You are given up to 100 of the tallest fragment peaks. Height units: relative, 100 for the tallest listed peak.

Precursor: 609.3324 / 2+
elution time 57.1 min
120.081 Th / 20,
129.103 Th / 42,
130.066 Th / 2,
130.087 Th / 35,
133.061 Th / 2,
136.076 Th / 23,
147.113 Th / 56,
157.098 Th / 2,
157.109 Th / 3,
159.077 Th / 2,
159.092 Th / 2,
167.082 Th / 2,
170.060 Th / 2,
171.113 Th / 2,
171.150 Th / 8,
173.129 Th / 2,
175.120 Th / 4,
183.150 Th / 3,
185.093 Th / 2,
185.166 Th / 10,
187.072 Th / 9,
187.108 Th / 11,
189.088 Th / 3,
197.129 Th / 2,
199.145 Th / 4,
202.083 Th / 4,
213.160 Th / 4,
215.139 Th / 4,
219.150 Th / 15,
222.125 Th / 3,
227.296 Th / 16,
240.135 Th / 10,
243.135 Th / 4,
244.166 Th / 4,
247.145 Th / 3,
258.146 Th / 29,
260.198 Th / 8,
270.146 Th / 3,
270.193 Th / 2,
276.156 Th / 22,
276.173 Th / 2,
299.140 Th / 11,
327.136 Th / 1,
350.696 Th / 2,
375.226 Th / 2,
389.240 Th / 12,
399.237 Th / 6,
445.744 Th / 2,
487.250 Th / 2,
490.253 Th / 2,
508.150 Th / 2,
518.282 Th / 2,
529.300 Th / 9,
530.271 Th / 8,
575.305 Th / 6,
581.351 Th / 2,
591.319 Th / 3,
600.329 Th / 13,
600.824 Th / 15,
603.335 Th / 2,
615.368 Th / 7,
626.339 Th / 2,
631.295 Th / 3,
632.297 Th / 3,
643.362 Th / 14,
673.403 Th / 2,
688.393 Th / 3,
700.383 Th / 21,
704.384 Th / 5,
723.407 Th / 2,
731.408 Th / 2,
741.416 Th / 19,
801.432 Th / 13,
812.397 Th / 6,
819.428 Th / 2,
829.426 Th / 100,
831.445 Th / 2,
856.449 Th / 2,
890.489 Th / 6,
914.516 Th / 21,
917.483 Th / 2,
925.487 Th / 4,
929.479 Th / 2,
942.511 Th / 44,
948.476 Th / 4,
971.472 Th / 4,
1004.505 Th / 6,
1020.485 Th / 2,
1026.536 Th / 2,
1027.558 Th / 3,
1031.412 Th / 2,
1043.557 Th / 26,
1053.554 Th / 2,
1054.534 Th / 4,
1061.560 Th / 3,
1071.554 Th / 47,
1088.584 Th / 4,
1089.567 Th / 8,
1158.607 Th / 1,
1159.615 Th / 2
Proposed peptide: RIEMIGELEK, 0.99
Mods: none; Formula: C52H92N14O17S; Backbone bonds with an ion: 9 of 9
Peaks accounted for: {"129.103": "y(1)-H2O", "130.087": "y(1)-NH3", "147.113": "y(1)", "159.077": "internal GE-CO", "171.113": "internal IG", "187.072": "internal GE", "215.139": "internal IE-CO", "243.135": "internal IE", "258.146": "y(2)-H2O", "270.193": "b(2)", "276.156": "y(2)", "350.696": "b(6)^2+", "389.240": "y(3)", "399.237": "b(3)", "518.282": "y(4)", "575.305": "y(5)", "600.329": "precursor-H2O^2+", "600.824": "precursor-NH3^2+", "615.368": "a(5)", "626.339": "b(5)-NH3", "643.362": "b(5)", "688.393": "y(6)", "700.383": "b(6)", "801.432": "a(7)", "812.397": "b(7)-NH3", "819.428": "y(7)", "829.426": "b(7)", "914.516": "a(8)", "925.487": "b(8)-NH3", "942.511": "b(8)", "948.476": "y(8)", "1043.557": "y(9)-H2O", "1054.534": "b(9)-NH3", "1061.560": "y(9)", "1071.554": "b(9)"}

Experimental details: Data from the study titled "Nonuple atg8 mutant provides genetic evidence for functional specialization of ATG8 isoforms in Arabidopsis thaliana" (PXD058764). The biological source of the sample is Arabidopsis thaliana. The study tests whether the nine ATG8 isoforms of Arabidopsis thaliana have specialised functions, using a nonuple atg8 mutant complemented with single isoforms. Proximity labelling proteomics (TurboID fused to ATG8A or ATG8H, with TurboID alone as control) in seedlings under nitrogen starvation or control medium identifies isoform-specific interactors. Sample conditions: strain: Col-0; material: seedlings, 7-day-old; extract: streptavidin pull-down of biotinylated proteins, on-bead trypsin digest. Digestion protease: trypsin. Instrument used: Orbitrap Exploris 480. Fragmentation used: HCD.